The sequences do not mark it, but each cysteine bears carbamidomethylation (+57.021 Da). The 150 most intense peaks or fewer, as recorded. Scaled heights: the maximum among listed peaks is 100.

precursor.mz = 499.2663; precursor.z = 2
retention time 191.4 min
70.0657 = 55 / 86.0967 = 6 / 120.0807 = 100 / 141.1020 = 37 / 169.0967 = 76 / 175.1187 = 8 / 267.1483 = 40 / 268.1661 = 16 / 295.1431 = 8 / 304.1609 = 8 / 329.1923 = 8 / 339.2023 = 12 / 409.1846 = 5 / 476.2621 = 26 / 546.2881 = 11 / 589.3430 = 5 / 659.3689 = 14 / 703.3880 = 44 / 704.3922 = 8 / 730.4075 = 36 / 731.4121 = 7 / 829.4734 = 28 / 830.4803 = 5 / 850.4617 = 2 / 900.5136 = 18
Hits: {"FFNIFGPR": "high, 99%"}
PTMs: none; Chemical formula: C50H68N12O10; Theoretical neutral mass: 996.5181 Da; Precursor error: -0.1 ppm; From protein: NAD-dependent epimerase/dehydratase family protein (PP_0501, Q88QJ1); Organism: Pseudomonas putida; Residues whose order the peaks leave open: G6-P7
Identified fragments:
ion	m/z
y1	175.1187
y3	329.1923
y4	476.2621
y5	589.3430
y6	703.3880
y7	850.4617
b2	295.1431
b3	409.1846
a2	267.1483
imm P	70.0657
imm L/I	86.0967
imm F	120.0807
y6 isotope	704.3922

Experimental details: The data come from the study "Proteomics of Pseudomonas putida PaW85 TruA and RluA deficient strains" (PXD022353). Biological source: Pseudomonas putida KT2440. Sample details: strain: PaW85 (KT2440 isogenic); material: whole cells; genotype: truA deletion; medium: M9 glucose + casamino acids; time: mid-log phase. The peptides result from digestion with trypsin. Instrument | LTQ Orbitrap XL.